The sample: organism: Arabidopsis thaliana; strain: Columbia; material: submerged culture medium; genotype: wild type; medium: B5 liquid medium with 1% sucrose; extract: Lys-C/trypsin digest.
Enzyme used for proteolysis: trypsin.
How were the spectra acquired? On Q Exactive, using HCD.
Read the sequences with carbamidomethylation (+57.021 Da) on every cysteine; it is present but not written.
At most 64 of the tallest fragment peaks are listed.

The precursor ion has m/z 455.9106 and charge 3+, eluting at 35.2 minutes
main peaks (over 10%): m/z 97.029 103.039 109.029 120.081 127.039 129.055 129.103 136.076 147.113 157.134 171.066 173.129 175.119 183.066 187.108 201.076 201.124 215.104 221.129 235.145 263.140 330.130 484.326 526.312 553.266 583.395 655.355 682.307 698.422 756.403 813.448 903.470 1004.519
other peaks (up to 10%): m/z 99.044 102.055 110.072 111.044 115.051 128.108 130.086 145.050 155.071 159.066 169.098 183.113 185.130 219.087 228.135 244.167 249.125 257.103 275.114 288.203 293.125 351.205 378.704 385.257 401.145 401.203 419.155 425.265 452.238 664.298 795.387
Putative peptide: VYVTFTETHIR
Certainty: 99%
Calculated monoisotopic mass: 1364.7089 Da; Precursor error: +0.8 ppm; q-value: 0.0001; Order not shown by the fragments: V1-Y2
Peak identities: y1 +R = 175.119; y2 +I = 288.203; y3 +H = 425.265; y4 +T = 526.312; y5 +E = 655.355; y6 +T = 756.403; y6^2 = 378.704; y7 +F = 903.470; y7^2 = 452.238; y8 +T = 1004.519; b2 +VY = 263.140; a2 = 235.145; imm(E) = 102.055; imm(H) = 110.072; imm(F) = 120.081; imm(Y) = 136.076